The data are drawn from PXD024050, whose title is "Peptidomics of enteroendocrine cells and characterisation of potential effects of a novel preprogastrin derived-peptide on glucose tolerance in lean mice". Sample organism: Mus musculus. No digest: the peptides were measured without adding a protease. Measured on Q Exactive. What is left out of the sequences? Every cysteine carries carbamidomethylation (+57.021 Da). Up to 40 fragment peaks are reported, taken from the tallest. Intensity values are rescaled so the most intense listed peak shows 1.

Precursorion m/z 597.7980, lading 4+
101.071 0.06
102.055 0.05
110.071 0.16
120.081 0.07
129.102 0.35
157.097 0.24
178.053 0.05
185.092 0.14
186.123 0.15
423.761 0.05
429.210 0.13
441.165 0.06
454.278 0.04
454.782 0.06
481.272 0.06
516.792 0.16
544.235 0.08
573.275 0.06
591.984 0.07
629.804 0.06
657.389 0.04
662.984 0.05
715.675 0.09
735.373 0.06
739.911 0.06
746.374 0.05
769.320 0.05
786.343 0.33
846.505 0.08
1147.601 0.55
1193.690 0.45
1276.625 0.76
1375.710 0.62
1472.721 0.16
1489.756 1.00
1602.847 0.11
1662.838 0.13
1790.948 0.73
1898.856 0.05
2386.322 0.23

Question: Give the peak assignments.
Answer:
y7 846.505
y7++ 423.761
y8++ +D 481.272
y9++ +A 516.792
y10 +D 1147.601
y11 +E 1276.625
y12 +V 1375.710
y13 +N 1489.756
y14 +L 1602.847
y19+++ 735.373
b2 +SP 185.092
b4 +PF 429.210
b5 +D 544.235
b7 +NQ 786.343
y13-NH3 1472.721
b7-NH3 769.320
a2 157.097
immonium Q 101.071
immonium E 102.055
immonium F 120.081

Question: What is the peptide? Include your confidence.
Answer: SPPFDNQLNVEDADSTKNRKL
Conf.: firm
Alternatives: n/a

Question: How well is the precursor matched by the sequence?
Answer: With a calculated m/z of 597.8002, the error comes to -3.7 ppm.

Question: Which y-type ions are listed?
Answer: y7, y8, y9, y10, y11, y12, y13, y14 and y19.

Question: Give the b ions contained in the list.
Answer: b2, b4, b5 and b7.

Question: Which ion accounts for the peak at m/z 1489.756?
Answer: Peak m/z 1489.756 -> y13: the last 13 residues (NVEDADSTKNRKL), charge 1+.